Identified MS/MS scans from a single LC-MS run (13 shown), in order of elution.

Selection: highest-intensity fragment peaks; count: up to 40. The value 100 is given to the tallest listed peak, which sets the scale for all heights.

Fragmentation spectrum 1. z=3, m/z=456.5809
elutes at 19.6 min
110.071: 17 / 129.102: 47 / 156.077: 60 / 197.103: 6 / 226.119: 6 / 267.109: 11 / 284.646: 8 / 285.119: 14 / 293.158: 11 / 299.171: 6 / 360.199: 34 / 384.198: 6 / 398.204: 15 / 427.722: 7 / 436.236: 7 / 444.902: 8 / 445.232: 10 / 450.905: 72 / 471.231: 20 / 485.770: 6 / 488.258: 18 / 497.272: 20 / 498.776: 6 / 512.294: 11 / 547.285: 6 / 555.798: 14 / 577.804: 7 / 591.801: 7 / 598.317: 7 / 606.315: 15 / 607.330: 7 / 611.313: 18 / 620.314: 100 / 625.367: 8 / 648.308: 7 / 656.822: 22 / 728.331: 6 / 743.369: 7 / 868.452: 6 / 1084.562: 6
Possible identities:
#1 KENKNEKVIEH - almost certain
Peaks accounted for: 156.077 y1; 285.119 y2; 398.204 y3; 497.272 y4; 625.367 y5; 868.452 y7; 498.776 y8(2+); 555.798 y9(2+); 620.314 y10(2+); 743.369 b6; 436.236 b7(2+); 485.770 b8(2+); 267.109 y2-H2O; 547.285 y9-NH3(2+); 611.313 y10-H2O(2+); 427.722 b7-NH3(2+); 598.317 b10-NH3(2+); 450.905 parent-NH3(3+); 110.071 immonium H

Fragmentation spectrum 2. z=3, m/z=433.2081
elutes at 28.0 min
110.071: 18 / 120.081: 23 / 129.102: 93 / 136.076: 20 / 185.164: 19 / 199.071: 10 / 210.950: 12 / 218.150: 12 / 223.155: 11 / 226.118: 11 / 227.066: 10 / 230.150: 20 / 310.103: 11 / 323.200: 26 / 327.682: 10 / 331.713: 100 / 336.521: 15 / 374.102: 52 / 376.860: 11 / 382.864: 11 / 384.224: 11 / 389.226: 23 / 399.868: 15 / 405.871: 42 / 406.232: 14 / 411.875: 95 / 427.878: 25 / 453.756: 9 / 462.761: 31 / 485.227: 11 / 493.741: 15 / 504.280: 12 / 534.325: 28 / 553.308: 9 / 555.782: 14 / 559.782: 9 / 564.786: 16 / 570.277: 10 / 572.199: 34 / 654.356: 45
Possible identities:
#1 [Gln->pyro-Glu]-QDM[Oxidation]FDKKTKAS - almost certain
Peaks accounted for: 406.232 y4; 534.325 y5; 331.713 y6(2+); 389.226 y7(2+); 462.761 y8(2+); 227.066 b2; 374.102 b3; 323.200 y6-NH3(2+); 453.756 y8-H2O(2+); 310.103 b3-CH4SO; 572.199 b5-CH4SO; 199.071 a2; 411.875 parent-CH4SO(3+); 120.081 immonium F

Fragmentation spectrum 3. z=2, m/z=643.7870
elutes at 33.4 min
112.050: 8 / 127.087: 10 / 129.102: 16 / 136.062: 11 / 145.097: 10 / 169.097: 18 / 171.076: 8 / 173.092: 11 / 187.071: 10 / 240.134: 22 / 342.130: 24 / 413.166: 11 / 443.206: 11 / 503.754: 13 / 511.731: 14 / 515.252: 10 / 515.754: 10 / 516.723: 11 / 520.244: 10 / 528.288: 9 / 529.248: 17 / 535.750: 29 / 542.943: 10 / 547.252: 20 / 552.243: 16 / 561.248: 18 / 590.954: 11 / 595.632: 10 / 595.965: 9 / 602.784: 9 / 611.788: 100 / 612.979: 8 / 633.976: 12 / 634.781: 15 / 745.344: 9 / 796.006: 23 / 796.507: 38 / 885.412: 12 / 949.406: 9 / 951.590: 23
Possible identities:
#1 TDDRKEGM[Oxidation]TAF - highly likely
Peaks accounted for: 535.750 y9(2+); 745.344 b6; 949.406 b8; 561.248 b10(2+); 503.754 y9-CH4SO(2+); 885.412 b8-CH4SO; 516.723 b9-H2O(2+); 552.243 b10-H2O(2+); 611.788 parent-CH4SO(2+); 634.781 parent-H2O(2+)

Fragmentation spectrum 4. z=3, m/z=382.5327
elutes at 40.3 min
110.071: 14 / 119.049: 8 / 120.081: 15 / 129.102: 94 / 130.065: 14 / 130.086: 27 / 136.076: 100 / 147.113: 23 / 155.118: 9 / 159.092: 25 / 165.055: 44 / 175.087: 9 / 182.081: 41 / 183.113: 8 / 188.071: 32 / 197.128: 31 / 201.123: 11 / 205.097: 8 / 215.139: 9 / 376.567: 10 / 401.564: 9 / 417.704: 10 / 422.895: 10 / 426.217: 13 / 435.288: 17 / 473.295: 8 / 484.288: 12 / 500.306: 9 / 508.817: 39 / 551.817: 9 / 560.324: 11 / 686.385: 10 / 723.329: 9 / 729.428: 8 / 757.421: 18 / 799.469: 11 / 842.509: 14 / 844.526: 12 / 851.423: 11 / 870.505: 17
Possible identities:
#1 KSKYQTDLY - highly likely
Peaks accounted for: 182.081 y1; 851.423 b7; 426.217 b7(2+); 417.704 b7-NH3(2+); 136.076 immonium Y

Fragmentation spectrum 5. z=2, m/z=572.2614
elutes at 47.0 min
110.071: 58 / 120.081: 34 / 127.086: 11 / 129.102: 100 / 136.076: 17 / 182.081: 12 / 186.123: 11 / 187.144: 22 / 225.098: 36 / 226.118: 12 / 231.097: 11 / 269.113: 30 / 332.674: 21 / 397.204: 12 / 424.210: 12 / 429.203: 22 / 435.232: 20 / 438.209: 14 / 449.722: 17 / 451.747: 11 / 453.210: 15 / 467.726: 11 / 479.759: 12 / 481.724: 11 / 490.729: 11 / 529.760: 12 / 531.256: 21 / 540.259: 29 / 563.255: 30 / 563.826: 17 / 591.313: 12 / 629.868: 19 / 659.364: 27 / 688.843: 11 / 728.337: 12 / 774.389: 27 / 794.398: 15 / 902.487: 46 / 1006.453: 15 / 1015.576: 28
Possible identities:
#1 HSLDM[Oxidation]KFSY - almost certain
Peaks accounted for: 182.081 y1; 269.113 y2; 1006.453 y8; 225.098 b2; 453.210 b4; 728.337 b6; 438.209 b7(2+); 481.724 b8(2+); 429.203 b7-H2O(2+); 540.259 parent-CH4SO(2+); 563.255 parent-H2O(2+); 110.071 immonium H; 120.081 immonium F; 136.076 immonium Y

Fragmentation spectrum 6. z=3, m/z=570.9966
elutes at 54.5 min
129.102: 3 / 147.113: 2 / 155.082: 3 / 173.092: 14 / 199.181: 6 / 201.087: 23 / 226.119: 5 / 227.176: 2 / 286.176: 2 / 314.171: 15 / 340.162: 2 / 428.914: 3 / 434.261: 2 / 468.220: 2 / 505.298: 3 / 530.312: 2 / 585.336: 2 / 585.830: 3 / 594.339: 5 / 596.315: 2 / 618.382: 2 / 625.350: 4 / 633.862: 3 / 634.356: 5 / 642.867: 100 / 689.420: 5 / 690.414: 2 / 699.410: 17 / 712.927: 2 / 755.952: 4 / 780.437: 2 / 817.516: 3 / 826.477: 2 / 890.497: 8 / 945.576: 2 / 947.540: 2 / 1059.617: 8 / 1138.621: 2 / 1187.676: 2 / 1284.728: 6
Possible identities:
#1 AEIIPQNQKAIASSLK - almost certain
Peaks accounted for: 147.113 y1; 434.261 y4; 505.298 y5; 618.382 y6; 689.420 y7; 817.516 y8; 945.576 y9; 1059.617 y10; 530.312 y10(2+); 1187.676 y11; 594.339 y11(2+); 1284.728 y12; 642.867 y12(2+); 699.410 y13(2+); 755.952 y14(2+); 201.087 b2; 314.171 b3; 129.102 y1-H2O; 585.336 y11-H2O(2+); 585.830 y11-NH3(2+); 633.862 y12-H2O(2+); 634.356 b6-H2O; 173.092 a2; 286.176 a3; 199.181 II-CO internal; 226.119 PQ internal; 227.176 II internal; 340.162 PQN internal; 468.220 PQNQ internal; 596.315 PQNQK internal

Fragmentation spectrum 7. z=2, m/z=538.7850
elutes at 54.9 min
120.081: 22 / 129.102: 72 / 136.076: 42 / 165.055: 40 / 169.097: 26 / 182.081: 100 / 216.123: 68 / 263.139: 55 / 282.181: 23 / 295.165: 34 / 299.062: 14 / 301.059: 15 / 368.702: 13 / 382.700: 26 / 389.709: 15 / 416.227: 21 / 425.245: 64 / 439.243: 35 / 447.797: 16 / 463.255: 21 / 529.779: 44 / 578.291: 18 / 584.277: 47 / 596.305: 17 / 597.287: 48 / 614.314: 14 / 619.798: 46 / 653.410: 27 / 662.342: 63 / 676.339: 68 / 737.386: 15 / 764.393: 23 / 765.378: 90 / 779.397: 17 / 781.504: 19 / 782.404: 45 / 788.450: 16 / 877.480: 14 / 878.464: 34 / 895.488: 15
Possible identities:
#1 QEEKVPAIY - highly likely
Peaks accounted for: 182.081 y1; 295.165 y2; 463.255 y4; 614.314 b5; 782.404 b7; 895.488 b8; 596.305 b5-H2O; 597.287 b5-NH3; 764.393 b7-H2O; 765.378 b7-NH3; 382.700 b7-H2O(2+); 877.480 b8-H2O; 878.464 b8-NH3; 439.243 b8-H2O(2+); 529.779 parent-H2O(2+); 169.097 PA internal; 282.181 PAI internal; 136.076 immonium Y

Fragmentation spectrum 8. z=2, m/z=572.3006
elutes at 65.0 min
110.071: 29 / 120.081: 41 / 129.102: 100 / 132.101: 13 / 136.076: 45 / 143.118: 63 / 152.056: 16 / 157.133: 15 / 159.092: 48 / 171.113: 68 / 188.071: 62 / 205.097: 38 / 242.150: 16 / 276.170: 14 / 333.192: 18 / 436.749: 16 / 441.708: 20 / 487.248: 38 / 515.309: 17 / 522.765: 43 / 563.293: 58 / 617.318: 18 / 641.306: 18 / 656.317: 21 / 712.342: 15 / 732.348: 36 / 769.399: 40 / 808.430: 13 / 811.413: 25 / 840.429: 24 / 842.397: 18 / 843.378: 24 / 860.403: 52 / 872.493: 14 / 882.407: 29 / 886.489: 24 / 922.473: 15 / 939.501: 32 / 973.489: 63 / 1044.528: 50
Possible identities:
#1 VALQDHFKW - almost certain
Peaks accounted for: 205.097 y1; 333.192 y2; 617.318 y4; 732.348 y5; 860.403 y6; 973.489 y7; 487.248 y7(2+); 1044.528 y8; 522.765 y8(2+); 171.113 b2; 811.413 b7; 939.501 b8; 842.397 y6-H2O; 843.378 y6-NH3; 922.473 b8-NH3; 143.118 a2; 563.293 parent-H2O(2+); 242.150 LQ internal; 276.170 FK internal; 110.071 immonium H; 120.081 immonium F; 159.092 immonium W

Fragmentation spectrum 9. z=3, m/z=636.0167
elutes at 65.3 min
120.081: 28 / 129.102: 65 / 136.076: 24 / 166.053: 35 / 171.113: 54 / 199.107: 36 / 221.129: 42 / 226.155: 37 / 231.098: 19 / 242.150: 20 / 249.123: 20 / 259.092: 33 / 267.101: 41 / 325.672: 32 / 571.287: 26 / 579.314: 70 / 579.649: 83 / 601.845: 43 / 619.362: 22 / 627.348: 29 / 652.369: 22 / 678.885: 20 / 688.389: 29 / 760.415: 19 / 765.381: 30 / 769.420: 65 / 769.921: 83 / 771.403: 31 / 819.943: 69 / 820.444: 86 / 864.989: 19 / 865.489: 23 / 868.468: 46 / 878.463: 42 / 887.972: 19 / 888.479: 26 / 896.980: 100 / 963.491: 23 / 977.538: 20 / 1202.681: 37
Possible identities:
#1 LGPTYATPKVLEKAGLTM[Oxidation] - almost certain
Peaks accounted for: 166.053 y1; 267.101 y2; 765.381 y7; 878.463 y8; 977.538 y9; 1202.681 y11; 601.845 y11(2+); 652.369 y12(2+); 769.420 y14(2+); 819.943 y15(2+); 868.468 y16(2+); 579.314 y16(3+); 896.980 y17(2+); 171.113 b2; 678.885 y13-H2O(2+); 760.415 y14-H2O(2+); 887.972 y17-H2O(2+); 627.348 b12-NH3(2+); 199.107 PT internal; 226.155 PK internal; 242.150 AGL internal; 136.076 immonium Y; 579.649 y16(3+) M+1; 769.921 y14(2+) M+1; 820.444 y15(2+) M+1; 888.479 y17-H2O(2+) M+1

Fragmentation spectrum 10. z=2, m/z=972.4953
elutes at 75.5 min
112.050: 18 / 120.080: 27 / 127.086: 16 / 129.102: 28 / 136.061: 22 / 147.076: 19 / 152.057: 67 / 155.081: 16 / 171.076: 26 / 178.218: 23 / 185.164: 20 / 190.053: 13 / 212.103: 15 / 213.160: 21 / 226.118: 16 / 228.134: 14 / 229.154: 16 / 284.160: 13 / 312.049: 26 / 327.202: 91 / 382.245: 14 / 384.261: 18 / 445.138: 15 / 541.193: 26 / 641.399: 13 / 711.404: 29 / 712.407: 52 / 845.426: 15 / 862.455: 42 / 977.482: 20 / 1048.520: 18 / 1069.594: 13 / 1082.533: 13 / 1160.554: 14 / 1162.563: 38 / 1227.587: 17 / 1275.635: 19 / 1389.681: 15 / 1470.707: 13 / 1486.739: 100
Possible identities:
#1 VLNMPNLNADQRNGFIQ - almost certain
Peaks accounted for: 147.076 y1; 862.455 y7; 977.482 y8; 1048.520 y9; 1162.563 y10; 1275.635 y11; 1389.681 y12; 1486.739 y13; 213.160 b2; 327.202 b3; 1082.533 b10; 845.426 y7-NH3; 185.164 a2; 212.103 PN internal; 228.134 LN internal; 120.080 immonium F

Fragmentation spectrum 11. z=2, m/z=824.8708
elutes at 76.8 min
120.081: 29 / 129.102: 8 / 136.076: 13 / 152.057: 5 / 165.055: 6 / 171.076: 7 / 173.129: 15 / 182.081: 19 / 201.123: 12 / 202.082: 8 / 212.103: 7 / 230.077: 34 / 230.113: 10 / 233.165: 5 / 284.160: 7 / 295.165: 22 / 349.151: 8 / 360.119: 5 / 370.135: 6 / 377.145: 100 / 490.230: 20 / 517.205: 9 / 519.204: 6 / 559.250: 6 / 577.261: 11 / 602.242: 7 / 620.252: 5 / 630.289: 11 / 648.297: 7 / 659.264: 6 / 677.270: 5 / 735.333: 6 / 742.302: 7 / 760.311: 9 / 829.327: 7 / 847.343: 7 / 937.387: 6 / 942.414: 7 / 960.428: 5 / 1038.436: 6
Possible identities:
#1 NDFLSASSDTQTSLY - almost certain
Peaks accounted for: 182.081 y1; 295.165 y2; 230.077 b2; 377.145 b3; 490.230 b4; 577.261 b5; 648.297 b6; 735.333 b7; 937.387 b9; 1038.436 b10; 360.119 b3-NH3; 559.250 b5-H2O; 630.289 b6-H2O; 202.082 a2; 349.151 a3; 173.129 LS-CO internal; 201.123 LS internal; 212.103 TQ-H2O internal; 230.113 TQ internal; 120.081 immonium F; 136.076 immonium Y

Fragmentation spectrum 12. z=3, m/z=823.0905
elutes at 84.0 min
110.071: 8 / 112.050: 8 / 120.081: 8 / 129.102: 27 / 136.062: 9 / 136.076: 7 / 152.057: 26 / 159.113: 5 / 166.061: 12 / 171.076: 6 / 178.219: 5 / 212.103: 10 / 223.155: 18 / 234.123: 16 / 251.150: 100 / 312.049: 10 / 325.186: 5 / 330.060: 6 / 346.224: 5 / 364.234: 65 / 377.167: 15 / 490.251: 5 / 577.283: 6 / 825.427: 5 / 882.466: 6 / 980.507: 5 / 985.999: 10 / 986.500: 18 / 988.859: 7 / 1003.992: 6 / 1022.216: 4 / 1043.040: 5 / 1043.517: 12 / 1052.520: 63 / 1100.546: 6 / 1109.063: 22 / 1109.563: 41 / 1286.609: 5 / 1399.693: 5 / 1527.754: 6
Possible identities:
#1 LHLPNLTEEQRNGFIQSLKDD - highly likely
Peaks accounted for: 377.167 y3; 490.251 y4; 577.283 y5; 1003.992 y17(2+); 1052.520 y18(2+); 1109.063 y19(2+); 251.150 b2; 364.234 b3; 825.427 b14(2+); 1043.517 y18-H2O(2+); 1100.546 y19-NH3(2+); 346.224 b3-H2O; 980.507 b17-H2O(2+); 223.155 a2; 212.103 PN internal; 325.186 LPN internal; 110.071 immonium H; 120.081 immonium F; 1109.563 y19(2+) M+1

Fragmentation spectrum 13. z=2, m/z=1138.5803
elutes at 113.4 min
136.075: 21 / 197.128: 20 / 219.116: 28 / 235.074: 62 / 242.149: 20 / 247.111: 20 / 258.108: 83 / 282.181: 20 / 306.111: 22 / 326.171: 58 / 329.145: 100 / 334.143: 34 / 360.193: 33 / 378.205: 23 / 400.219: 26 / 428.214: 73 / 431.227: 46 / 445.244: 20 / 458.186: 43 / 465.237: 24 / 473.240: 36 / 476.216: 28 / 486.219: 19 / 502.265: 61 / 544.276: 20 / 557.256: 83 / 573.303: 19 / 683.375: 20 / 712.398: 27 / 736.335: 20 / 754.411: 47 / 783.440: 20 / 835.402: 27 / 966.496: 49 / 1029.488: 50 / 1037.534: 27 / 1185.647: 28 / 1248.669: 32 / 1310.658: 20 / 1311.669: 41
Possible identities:
#1 ADAAVEPIDFPIAPVYAASM[Oxidation]VL - highly likely
Peaks accounted for: 378.205 y3; 465.237 y4; 966.496 y9; 1037.534 y10; 258.108 b3; 329.145 b4; 428.214 b5; 557.256 b6; 1029.488 b10; 1310.658 b13; 360.193 y3-H2O; 400.219 a5; 242.149 AAV internal; 282.181 PIA internal; 306.111 ASM[Oxidation] internal; 326.171 VEP internal; 334.143 SM[Oxidation]V internal; 431.227 APVY internal; 473.240 PIDF internal; 502.265 PVYAA internal; 683.375 PIDFPI internal; 136.075 immonium Y

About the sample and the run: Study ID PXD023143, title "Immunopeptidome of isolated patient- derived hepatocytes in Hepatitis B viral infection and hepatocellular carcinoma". Derived from Homo sapiens. Experimental condition: extract: HLA-I bound peptides (immunoprecipitation). Undigested sample; no protease applied. Which instrument and fragmentation? Orbitrap Fusion Lumos and HCD.